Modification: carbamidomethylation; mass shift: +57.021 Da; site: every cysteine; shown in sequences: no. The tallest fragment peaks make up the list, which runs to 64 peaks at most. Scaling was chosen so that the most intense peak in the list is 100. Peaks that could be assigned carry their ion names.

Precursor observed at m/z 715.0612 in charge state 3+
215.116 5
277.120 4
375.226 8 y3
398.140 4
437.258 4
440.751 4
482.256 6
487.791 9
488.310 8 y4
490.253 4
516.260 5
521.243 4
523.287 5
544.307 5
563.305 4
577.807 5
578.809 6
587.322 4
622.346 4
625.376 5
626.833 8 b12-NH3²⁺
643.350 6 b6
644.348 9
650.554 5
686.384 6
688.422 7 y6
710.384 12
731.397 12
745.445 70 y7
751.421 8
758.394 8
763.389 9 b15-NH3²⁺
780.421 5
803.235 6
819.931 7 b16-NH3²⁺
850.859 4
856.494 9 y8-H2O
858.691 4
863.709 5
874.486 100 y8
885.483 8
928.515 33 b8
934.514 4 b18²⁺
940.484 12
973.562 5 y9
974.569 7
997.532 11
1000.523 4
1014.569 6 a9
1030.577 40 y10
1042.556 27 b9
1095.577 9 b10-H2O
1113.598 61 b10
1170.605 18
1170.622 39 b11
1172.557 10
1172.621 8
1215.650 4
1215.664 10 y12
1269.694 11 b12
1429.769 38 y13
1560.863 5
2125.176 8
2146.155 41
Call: IPAM(+15.99)TIAK(+86.04)NAGVEGSLIVEK 0.75

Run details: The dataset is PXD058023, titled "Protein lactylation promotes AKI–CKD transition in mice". The biological material was derived from Mus musculus. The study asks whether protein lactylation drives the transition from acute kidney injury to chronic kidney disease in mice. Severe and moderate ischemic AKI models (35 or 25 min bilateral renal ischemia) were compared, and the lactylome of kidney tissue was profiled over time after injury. The sample: material: kidney. Proteolysis was carried out with trypsin. Measurements were performed with timsTOF Pro as the instrument. Fragment peaks have been charge-reduced to 1+ wherever their charge could be determined.